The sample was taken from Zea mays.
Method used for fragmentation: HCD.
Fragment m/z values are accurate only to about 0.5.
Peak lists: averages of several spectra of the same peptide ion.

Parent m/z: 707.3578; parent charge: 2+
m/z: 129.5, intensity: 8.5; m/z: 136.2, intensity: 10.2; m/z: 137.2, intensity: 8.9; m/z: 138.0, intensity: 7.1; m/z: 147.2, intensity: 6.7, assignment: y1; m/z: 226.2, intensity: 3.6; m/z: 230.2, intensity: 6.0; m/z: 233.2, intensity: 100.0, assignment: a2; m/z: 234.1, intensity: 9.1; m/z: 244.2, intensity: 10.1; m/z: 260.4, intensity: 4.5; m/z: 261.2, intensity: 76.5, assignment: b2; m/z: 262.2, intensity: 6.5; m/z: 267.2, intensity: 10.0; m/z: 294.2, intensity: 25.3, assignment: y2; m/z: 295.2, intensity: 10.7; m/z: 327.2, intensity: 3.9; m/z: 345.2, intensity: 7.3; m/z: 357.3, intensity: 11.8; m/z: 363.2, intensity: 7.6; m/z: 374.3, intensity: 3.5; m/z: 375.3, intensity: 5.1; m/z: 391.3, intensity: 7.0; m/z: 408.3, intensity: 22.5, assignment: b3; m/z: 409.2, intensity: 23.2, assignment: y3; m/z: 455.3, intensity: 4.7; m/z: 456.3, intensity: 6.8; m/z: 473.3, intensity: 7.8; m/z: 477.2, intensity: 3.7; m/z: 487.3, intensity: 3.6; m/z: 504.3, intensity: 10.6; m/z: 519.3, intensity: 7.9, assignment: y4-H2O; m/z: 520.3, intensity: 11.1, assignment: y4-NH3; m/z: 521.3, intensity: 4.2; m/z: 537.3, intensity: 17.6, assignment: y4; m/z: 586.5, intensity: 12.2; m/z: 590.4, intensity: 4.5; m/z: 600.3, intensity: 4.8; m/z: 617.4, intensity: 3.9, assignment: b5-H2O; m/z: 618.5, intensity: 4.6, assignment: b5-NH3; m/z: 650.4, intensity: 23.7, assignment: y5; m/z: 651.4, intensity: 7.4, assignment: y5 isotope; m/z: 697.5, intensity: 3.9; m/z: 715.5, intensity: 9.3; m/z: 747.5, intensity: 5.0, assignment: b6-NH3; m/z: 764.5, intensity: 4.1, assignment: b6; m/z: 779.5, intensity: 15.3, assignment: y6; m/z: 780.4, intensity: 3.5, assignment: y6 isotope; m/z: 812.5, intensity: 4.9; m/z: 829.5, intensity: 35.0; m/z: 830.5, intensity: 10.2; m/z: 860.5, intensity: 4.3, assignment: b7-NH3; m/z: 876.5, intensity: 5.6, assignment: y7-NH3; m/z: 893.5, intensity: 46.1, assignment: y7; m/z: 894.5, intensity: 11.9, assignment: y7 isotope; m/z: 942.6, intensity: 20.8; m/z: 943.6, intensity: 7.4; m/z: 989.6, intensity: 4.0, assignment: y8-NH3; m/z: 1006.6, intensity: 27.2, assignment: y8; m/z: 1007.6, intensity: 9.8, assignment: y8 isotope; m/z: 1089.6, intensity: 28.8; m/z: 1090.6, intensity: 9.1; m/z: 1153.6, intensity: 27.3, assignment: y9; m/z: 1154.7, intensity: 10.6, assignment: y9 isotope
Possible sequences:
1. LFFLNEIQDM[Oxidation]K (0.99)
Mods: oxidation on M10
Bond coverage: 9 of 10
Stretches of unproven order: L1-F2